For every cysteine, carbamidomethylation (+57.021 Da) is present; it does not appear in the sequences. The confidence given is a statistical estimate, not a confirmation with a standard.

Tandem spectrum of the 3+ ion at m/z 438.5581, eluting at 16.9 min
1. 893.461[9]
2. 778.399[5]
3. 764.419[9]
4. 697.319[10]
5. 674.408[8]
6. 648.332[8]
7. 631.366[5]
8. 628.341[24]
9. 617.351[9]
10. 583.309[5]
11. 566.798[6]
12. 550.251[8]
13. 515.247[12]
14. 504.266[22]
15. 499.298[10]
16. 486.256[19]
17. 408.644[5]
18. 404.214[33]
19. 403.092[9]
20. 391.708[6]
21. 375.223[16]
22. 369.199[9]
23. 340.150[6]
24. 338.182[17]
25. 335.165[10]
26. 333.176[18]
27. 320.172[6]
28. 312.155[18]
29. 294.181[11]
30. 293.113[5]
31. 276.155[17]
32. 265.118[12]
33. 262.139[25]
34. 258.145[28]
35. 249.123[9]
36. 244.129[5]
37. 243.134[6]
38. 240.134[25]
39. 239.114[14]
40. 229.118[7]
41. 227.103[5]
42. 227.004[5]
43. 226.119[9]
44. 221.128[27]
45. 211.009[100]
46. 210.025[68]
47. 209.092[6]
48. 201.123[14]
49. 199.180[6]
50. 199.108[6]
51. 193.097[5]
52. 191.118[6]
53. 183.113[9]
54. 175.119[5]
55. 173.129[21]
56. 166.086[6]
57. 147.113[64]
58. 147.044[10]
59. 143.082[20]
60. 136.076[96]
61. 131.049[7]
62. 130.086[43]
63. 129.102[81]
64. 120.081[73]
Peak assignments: imm. F = 120.08, y1-H2O = 129.10, y1-NH3 = 130.09, imm. Y = 136.08, y1 = 147.11, y2-H2O = 258.15, a2 = 265.12, y2 = 276.16, b2 = 293.11, y3 = 375.22, y4-H2O = 486.26, y4 = 504.27, b4 = 550.25, y9-H2O(2+) = 566.80, y5 = 617.35, b5 = 697.32, y6 = 764.42, y7 = 893.46
Proposed peptide: YEKEFLEVEK 99%
Mods: none | Formula: C61H92N12O20 | Calculated mass: 1312.6551 Da | Precursor error: -2.0 ppm | Matched intensity: 45% | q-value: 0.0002 | Protein: Wee1-like protein kinase 2 (WEE2, P0C1S8) | Residues: 208-217 | Observed mass: 1312.652 Da | Stretches of unproven order: Y1-E2

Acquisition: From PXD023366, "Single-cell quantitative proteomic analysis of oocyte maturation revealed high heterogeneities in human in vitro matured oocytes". The sample was prepared from Homo sapiens. Recorded for this sample: material: oocyte (single cell); time: metaphase II; treatment: in vitro maturation. The enzyme used for digestion was trypsin. Precursors were fragmented using HCD; instrument: Q Exactive HF.